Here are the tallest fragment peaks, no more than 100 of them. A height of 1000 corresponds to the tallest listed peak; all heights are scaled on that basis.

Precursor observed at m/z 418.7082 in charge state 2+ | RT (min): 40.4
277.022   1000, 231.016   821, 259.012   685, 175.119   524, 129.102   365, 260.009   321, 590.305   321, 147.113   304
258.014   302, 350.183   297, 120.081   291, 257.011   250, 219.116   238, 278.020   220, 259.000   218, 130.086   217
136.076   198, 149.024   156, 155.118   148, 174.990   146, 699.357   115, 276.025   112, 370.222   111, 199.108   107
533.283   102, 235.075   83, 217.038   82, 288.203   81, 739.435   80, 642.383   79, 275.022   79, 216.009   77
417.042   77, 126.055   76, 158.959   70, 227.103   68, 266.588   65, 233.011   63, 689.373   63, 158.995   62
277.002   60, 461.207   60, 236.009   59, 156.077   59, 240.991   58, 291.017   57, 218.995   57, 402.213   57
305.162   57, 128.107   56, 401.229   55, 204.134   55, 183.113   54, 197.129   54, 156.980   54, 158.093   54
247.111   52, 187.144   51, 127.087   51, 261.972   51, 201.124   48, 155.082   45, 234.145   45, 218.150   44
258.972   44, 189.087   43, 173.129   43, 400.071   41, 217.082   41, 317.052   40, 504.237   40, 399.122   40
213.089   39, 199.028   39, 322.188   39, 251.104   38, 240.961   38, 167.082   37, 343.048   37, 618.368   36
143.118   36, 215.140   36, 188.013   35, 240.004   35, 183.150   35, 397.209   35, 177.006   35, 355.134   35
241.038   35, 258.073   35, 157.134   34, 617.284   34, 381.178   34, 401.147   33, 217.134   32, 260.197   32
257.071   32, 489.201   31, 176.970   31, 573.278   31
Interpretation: M(+15.99)VGPNFR - 80%; or something else - 20%
Interpreted peaks:
175.119 → y1
322.188 → y2
533.283 → y4
590.305 → y5
689.373 → y6
247.111 → b2
158.093 → y1-17
305.162 → y2-17
573.278 → y5-17
183.113 → b2-64
219.116 → a2
120.081 → imm. F

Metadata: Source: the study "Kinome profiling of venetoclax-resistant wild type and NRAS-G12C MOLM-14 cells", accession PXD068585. This sample is of Homo sapiens origin. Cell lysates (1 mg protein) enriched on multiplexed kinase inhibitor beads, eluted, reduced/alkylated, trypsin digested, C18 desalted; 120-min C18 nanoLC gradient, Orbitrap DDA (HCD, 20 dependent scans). Experimental condition: strain: MOLM-14; material: cells; genotype: NRAS G12C; extract: multiplexed kinase inhibitor bead enrichment. The digest was prepared with trypsin. MS instrument: Q Exactive HF | fragmentation: HCD.